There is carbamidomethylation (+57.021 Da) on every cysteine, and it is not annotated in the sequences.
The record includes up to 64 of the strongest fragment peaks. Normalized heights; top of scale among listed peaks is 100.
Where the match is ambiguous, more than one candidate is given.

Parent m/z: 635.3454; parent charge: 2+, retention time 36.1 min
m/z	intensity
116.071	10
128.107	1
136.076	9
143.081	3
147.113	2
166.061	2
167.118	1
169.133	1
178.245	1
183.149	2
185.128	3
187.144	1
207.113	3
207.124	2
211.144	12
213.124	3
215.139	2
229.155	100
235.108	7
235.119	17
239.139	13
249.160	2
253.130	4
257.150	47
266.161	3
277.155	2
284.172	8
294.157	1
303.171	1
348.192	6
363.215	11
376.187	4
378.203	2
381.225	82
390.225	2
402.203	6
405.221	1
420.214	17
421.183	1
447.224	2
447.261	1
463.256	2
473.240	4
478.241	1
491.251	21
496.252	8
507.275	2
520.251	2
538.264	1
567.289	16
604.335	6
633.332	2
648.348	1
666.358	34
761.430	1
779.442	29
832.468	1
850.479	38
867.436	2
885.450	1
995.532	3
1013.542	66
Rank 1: (+42.01)-TIYAIVADPHK (85%)
Mods: acetylation on the N-terminus
Calculated mass: 1268.6765 Da
Precursor mass error: -0.2 ppm
Explained intensity: 92%
Cleavages seen: 9 of 10
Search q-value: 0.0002
Order not fixed by the main ion series: T1-I2
Peak annotations: 229.16 (a2), 381.23 (y3), 1013.54 (y9), 257.15 (b2), 850.48 (y8), 666.36 (y6), 779.44 (y7), 491.25 (b4), 420.21 (b3), 235.12 (int PH), 567.29 (y5), 239.14 (b2-H2O), 363.22 (y3-H2O), 116.07 (a1), 136.08 (Imm-Y), 284.17 (y2), 496.25 (y4), 235.11 (int YA), 604.34 (b5), 402.20 (b3-H2O), 348.19 (int IYA), 473.24 (b4-H2O), 185.13 (int AI), 266.16 (y2-H2O), 995.53 (y9-H2O), 207.11 (int YA-CO), 507.28 (y9++), 147.11 (y1), 390.23 (y7++), 463.26 (a4), 207.12 (int PH-CO), 249.16 (int IY-CO), 277.16 (int IY), 648.35 (y6-H2O), 421.18 (int ADPH), 832.47 (y8-H2O), 761.43 (y7-H2O), 478.24 (y4-H2O), 447.26 (int YAIV)

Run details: organism=Prevotella intermedia ATCC 25611 = DSM 20706. Sample details: strain: ATCC 25611. Peptides were generated by digestion with trypsin. The experiment used Orbitrap Fusion Lumos as its mass spectrometer.